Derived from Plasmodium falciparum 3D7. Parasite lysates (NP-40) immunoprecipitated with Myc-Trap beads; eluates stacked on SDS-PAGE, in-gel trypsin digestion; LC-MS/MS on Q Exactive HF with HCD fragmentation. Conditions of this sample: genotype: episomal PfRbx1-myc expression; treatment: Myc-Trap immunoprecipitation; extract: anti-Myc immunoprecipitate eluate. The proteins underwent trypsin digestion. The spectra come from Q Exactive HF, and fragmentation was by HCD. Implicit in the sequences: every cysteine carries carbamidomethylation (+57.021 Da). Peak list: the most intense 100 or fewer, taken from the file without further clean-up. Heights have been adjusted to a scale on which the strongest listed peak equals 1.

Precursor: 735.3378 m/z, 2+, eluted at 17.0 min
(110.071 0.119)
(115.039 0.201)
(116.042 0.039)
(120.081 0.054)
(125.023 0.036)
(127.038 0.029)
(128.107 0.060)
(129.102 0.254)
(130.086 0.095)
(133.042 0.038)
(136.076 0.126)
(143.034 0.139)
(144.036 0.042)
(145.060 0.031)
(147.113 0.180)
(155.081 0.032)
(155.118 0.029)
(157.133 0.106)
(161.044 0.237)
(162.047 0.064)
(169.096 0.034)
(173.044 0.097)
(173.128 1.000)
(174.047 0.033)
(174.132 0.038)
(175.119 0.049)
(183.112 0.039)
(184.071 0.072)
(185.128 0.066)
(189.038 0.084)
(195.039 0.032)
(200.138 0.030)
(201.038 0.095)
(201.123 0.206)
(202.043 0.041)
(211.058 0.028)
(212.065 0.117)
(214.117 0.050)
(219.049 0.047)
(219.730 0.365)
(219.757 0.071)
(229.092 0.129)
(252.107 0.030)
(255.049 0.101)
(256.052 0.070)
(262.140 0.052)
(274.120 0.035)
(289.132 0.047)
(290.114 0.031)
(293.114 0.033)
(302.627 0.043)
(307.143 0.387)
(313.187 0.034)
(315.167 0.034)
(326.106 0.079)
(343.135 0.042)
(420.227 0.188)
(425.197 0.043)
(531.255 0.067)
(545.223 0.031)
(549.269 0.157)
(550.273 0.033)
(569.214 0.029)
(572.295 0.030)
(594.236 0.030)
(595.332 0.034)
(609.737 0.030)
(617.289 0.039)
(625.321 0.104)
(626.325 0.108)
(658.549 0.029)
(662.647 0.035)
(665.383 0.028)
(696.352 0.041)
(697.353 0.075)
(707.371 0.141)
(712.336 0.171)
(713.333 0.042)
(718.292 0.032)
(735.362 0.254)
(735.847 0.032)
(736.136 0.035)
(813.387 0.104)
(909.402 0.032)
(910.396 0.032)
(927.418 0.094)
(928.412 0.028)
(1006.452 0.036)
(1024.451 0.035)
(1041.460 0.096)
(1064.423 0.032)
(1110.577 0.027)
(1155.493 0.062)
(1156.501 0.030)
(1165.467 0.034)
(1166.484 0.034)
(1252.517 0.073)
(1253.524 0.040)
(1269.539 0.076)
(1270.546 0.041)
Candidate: TVNNNNTYELCK (99%)
Formula: C60H96N18O23S
Monoisotopic mass: 1468.6616 Da
Intensity explained: 49%
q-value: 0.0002
Source protein: Protein phosphatase PPM8, putative (PF3D7_1135100, Q8II13)
Position in protein: 529-540
Species: Plasmodium falciparum
Neutral mass: 1468.661 Da
Order not fixed by the main ion series: T1-V2
Fragment annotation: y1+ 147.113 | y2+ 307.143 | y3+ 420.227 | y4+ 549.269 | y5+ 712.336 | y6+ 813.387 | y7+ 927.418 | y8+ 1041.460 | y9+ 1155.493 | y10+ 1269.539 | b2+ 201.123 | b3+ 315.167 | y1-H2O+ 129.102 | y1-NH3+ 130.086 | y2-H2O+ 289.132 | y2-NH3+ 290.114 | y4-H2O+ 531.255 | y7-H2O+ 909.402 | y8-NH3+ 1024.451 | y10-NH3+ 1252.517 | b2-H2O+ 183.112 | a2+ 173.128 | VN internal 214.117 | NN internal 229.092 | LC internal 274.120 | YE internal 293.114 | NNN internal 343.135 | C(cam) immonium 133.042 | Y immonium 136.076 | a2+ M+1 174.132 | y4+ M+1 550.273 | y5+ M+1 713.333 | y9+ M+1 1156.501 | y10-NH3+ M+1 1253.524 | y10+ M+1 1270.546